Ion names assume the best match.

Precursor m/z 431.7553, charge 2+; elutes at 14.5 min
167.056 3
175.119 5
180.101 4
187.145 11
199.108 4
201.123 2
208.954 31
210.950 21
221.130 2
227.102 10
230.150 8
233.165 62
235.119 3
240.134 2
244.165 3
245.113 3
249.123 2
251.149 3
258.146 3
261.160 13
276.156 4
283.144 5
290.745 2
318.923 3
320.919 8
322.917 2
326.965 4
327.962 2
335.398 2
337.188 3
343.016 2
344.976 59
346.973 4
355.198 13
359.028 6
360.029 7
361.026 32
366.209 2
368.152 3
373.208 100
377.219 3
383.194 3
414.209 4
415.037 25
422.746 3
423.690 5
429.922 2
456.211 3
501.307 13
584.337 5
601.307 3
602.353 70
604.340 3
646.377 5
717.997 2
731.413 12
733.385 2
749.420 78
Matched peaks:
  276.16 y2
  373.21 y3
  501.31 y4
  602.35 y5
  749.42 y6
  261.16 b2
  258.15 y2-H2O
  355.20 y3-H2O
  584.34 y5-H2O
  731.41 y6-H2O
  366.21 y6-H2O++
  233.17 a2
  422.75 precursor-H2O++
  199.11 int. PE-CO
  221.13 int. FT-CO
  227.10 int. PE
  230.15 int. TK
  249.12 int. FT
  377.22 int. FTK
Putative peptide: IFTKPEK
Conf.: 0.99
PTMs: none
Elemental formula: C41H67N9O11
Explained intensity: 58%
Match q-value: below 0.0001
Protein match: Phosphate import ATP-binding protein PstB (pstB, O67154)
Protein's organism: Aquifex aeolicus
Precursor neutral mass: 861.496 Da

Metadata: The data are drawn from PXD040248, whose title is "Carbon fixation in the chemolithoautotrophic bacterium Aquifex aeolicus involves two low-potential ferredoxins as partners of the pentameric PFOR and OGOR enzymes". Source species: Aquifex aeolicus. Sample details: strain: VF5; material: cells; medium: SME mineral medium with thiosulfate under H2/CO2; time: late exponential phase; extract: total protein extract (5% SDS), S-Trap digestion. Digestion enzyme: trypsin. Note that the data were acquired on Q Exactive with HCD fragmentation.